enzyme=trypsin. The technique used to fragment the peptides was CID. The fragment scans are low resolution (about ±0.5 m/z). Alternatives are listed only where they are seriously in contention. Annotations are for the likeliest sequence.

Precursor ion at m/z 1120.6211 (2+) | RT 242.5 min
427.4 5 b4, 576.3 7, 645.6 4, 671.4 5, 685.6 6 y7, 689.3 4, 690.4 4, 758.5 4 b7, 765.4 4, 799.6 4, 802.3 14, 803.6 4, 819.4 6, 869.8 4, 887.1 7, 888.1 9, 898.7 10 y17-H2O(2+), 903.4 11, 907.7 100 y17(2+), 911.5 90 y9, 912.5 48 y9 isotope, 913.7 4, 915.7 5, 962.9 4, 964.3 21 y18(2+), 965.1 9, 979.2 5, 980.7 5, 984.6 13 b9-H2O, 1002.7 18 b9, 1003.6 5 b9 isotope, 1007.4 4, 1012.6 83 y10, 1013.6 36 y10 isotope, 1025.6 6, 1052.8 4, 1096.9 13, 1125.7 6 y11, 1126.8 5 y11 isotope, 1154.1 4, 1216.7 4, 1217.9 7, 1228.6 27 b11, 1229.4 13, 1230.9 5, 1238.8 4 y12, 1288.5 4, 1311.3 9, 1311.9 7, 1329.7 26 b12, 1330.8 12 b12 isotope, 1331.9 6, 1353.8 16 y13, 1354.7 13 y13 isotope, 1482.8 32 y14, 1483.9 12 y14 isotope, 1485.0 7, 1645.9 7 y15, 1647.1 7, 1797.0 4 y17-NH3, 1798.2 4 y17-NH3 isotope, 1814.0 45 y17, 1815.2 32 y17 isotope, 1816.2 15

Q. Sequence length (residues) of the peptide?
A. Residues: 21.

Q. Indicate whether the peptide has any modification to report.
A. Modifications to report: none.

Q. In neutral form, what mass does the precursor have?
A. Computed: 2239.228 Da. Method: (m/z − 1.00728) × 2.

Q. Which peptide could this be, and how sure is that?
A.
1) AEILPAYEDILTPEALALVAK: 0.99

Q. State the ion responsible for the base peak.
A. That's y17(2+) at m/z 907.7, in other words the last 17 residues (PAYEDILTPEALALVAK), charge 2+.